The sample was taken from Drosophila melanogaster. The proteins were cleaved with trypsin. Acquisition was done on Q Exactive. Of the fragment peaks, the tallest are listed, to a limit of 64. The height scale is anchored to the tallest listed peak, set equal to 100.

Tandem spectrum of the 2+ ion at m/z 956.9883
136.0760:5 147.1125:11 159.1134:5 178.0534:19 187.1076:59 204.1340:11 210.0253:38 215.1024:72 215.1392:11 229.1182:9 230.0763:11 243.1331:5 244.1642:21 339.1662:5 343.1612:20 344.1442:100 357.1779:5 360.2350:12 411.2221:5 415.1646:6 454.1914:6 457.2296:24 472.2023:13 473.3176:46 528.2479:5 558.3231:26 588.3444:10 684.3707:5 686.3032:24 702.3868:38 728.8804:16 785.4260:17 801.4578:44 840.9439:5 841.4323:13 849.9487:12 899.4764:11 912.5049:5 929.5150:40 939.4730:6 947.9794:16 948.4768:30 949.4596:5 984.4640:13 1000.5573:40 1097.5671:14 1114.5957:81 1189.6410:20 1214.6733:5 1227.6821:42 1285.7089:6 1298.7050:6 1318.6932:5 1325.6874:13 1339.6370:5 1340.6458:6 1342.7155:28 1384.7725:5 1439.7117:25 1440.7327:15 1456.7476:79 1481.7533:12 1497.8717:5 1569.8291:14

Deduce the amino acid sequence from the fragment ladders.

Precursor (2+) at m/z 956.9883: neutral mass 1911.962 Da.

y series, read from the C-terminus, starting from water plus a proton (19.018):
y1 147.1125: +128.0947 = K
y2 204.1340: +57.0215 = G
y3 360.2350: +156.1010 = R
y4 473.3176: +113.0826 = L/I
y5 588.3444: +115.0268 = D
y6 702.3868: +114.0424 = N
y7 801.4578: +99.0710 = V
y8 929.5150: +128.0572 = Q
y9 1000.5573: +71.0423 = A
y10 1114.5957: +114.0384 = N
y11 1227.6821: +113.0864 = L/I
y12 1342.7155: +115.0334 = D
y13 1456.7476: +114.0321 = N
y14 1569.8291: +113.0815 = L/I
Subtract the last y ion from the whole peptide (MH+): 343.14 = a gap, left open

Starting from a proton (1.007), the b series reads from the N-terminus:
b2 215.1024: +214.0951 = a gap (could be D + V, in either order)
b3 344.1442: +129.0418 = E
b4 457.2296: +113.0854 = L/I
b6 686.3032: +229.0736 = a gap (could be D + N, in either order)
b? 984.4640: +298.1608 = a gap, left open

These singly charged ions give only part of the sequence: (214.0951 Da)ELNDLNAQVNDLRGK. Any L could be I.

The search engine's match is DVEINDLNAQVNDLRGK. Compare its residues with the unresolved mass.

214.0951 = DV (calculated 214.095)
The whole peptide comes to 1911.965 Da, against 1911.962 measured.

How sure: 99%
Ion assignments: 147.11 [y_1+] | 187.11 [a_2+] | 204.13 [y_2+] | 215.10 [b_2+] | 215.14 [internal-EI-CO] | 229.12 [internal-VE] | 230.08 [internal-ND] | 243.13 [internal-EI] | 339.17 [internal-EIN-H2O] | 343.16 [internal-IND] | 344.14 [b_3+] | 357.18 [internal-EIN] | 360.24 [y_3+] | 457.23 [b_4+] | 472.20 [internal-EIND] | 473.32 [y_4+] | 588.34 [y_5+] | 684.37 [y_6-H2O+] | 686.30 [b_6+] | 702.39 [y_6+] | 728.88 [y_13++] | 785.43 [y_14++] | 801.46 [y_7+] | 840.94 [y_15-H2O++] | 841.43 [y_15-NH3++] | 849.95 [y_15++] | 899.48 [y_16++] | 929.52 [y_8+] | 947.98 [prec-H2O++] | 948.48 [prec-NH3++] | 984.46 [b_9+] | 1000.56 [y_9+] | 1097.57 [y_10-NH3+] | 1114.60 [y_10+] | 1227.68 [y_11+] | 1325.69 [y_12-NH3+] | 1342.72 [y_12+] | 1439.71 [y_13-NH3+] | 1456.75 [y_13+] | 1569.83 [y_14+]